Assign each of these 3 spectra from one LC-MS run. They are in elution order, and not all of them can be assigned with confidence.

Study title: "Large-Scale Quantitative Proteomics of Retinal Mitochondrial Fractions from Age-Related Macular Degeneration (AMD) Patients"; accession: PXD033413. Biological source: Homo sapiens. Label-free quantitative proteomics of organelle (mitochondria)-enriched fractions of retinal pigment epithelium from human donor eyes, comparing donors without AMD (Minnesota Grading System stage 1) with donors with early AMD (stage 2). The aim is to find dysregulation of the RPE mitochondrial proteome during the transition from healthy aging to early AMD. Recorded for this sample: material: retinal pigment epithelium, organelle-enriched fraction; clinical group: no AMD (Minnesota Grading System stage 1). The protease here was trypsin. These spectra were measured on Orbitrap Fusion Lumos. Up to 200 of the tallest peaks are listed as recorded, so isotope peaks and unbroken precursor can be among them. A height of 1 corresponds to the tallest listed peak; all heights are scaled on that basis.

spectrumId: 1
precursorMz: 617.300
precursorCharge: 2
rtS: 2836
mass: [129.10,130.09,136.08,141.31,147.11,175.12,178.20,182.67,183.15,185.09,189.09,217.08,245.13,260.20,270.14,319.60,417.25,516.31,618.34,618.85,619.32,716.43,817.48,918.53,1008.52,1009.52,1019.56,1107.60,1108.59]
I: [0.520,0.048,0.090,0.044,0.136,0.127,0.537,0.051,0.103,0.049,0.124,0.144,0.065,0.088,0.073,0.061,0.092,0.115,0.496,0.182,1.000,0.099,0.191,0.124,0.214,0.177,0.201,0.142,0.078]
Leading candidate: unidentified
Neutral mass: 1232.585 Da

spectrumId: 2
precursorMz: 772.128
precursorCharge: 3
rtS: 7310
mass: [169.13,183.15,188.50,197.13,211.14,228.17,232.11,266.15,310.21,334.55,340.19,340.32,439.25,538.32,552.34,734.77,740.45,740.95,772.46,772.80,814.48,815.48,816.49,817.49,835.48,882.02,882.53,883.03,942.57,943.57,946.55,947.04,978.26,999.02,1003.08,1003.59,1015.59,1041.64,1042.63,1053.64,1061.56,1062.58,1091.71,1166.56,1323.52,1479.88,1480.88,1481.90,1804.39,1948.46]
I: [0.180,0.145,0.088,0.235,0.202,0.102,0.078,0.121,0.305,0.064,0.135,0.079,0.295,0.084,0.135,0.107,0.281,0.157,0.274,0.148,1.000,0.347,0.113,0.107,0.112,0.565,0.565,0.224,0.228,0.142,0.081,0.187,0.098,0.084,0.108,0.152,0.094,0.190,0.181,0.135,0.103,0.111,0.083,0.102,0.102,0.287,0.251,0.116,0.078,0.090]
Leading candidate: none found
Neutral mass: 2313.362 Da

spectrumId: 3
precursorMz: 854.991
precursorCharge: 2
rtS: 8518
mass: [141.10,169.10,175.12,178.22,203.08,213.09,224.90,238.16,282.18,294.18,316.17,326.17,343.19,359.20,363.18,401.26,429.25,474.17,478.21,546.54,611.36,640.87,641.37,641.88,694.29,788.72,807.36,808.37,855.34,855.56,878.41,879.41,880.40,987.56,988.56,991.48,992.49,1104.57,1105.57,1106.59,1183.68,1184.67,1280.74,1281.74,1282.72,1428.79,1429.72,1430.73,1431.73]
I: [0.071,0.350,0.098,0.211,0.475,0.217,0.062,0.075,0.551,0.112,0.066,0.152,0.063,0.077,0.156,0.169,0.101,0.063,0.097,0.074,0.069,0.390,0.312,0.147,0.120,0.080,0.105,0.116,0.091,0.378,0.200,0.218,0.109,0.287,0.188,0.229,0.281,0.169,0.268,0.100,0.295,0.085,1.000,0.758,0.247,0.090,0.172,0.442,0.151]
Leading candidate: none found
Neutral mass: 1707.967 Da